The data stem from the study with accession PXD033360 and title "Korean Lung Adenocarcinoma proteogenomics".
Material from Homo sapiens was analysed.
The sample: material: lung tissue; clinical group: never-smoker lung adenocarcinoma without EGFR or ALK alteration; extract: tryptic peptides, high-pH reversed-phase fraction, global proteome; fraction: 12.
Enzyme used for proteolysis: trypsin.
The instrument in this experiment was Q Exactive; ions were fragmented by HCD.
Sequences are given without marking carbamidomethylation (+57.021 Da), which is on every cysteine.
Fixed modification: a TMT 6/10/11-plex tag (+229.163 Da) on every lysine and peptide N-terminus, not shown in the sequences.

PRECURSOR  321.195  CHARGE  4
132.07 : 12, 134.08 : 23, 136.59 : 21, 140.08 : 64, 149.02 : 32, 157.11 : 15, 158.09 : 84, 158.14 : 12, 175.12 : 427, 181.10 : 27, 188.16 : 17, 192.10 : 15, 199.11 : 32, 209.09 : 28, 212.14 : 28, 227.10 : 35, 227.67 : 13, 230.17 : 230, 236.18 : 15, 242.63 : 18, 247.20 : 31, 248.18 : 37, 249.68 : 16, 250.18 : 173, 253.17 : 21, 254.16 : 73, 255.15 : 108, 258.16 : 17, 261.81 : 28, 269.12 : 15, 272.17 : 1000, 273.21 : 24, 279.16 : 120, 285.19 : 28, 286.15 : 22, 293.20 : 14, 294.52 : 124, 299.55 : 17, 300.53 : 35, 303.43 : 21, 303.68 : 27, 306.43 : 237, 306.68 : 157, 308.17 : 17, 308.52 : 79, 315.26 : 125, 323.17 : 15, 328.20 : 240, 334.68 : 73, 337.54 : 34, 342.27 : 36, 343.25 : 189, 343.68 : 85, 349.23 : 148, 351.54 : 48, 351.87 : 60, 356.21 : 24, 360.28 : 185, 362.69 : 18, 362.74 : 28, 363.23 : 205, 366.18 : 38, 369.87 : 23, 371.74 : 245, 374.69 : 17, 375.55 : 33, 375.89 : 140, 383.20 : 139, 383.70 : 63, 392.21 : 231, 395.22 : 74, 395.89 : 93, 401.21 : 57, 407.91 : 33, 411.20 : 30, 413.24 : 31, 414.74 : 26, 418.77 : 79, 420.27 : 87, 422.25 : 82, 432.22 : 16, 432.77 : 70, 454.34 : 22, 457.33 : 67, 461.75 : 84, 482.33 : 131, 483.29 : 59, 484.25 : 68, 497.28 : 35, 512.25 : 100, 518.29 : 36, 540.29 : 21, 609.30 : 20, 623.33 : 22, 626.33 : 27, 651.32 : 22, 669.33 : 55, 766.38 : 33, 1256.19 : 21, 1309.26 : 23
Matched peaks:
136.59 y2++
157.11 y1-H2O
158.09 y1-NH3
175.12 y1
192.10 y3-H2O++
199.11 int PE-CO
209.09 int PE-H2O
227.10 int PE
230.17 tag ion
250.18 b2++
254.16 y2-H2O
255.15 y2-NH3
258.16 int ER-CO
261.81 y6+++
272.17 y2
279.16 y4++
286.15 int ER
294.52 b5+++
315.26 a1
334.68 y5-H2O++
337.54 b6+++
343.25 b1
343.68 y5++
363.23 b4++
383.20 y3-H2O
383.70 y6-NH3++
392.21 y6++
401.21 y3
432.77 b5-NH3++
461.75 y7-NH3++
482.33 b2-NH3
497.28 b6-NH3++
512.25 int PERE
540.29 y4-NH3
609.30 int PEREP
669.33 y5-NH3
766.38 y6-NH3
Proposed sequence: LRPEREPR
Assignment confidence: 99%
Mods: only the fixed ones
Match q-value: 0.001
Organism: Homo sapiens
Precursor neutral mass: 1280.751 Da
Order not shown by the fragments: none